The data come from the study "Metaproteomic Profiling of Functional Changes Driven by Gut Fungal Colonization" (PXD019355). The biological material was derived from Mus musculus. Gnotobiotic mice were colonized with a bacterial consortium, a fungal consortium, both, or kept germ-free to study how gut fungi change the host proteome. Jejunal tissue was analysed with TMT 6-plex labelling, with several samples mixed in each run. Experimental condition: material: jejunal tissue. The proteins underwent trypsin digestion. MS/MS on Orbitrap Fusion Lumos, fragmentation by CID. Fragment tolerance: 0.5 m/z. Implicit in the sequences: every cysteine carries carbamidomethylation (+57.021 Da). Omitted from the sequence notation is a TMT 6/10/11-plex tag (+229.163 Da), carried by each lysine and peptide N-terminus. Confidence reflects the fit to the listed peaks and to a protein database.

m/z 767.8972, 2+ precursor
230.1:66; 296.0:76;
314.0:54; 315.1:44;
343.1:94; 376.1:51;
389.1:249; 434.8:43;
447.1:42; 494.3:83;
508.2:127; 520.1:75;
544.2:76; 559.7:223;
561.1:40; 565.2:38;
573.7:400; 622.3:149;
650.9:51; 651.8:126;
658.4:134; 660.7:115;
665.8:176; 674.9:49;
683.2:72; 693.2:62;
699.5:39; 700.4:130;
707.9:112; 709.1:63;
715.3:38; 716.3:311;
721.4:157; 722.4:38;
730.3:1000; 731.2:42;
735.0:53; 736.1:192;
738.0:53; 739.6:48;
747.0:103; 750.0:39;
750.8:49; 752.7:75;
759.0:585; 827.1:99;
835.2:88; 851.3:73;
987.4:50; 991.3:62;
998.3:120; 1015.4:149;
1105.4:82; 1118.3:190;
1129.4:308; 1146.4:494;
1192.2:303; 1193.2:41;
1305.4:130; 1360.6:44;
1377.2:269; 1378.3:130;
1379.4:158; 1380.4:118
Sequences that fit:
  LSNRPAFMPSEG	75%
  ISNRPAFMPSEG	20%
The sequence fits with Ile and with Leu.
Precursor neutral mass: 1533.780 Da
Annotated peaks for the leading candidate: b1 343.1, y4 389.1, b7^2 508.2, y5 520.1, b3 544.2, b8^2 573.7, b9^2 622.3, b10^2 665.8, b4-NH3 683.2, b4 700.4, b11^2 730.3, y7 738.0, precursor-H2O^2 759.0, y8 835.2, b6-NH3 851.3, a7 987.4, y9 991.3, b7-NH3 998.3, b7 1015.4, y10 1105.4, b8-NH3 1129.4, b8 1146.4, y11 1192.2, y11 M+1 1193.2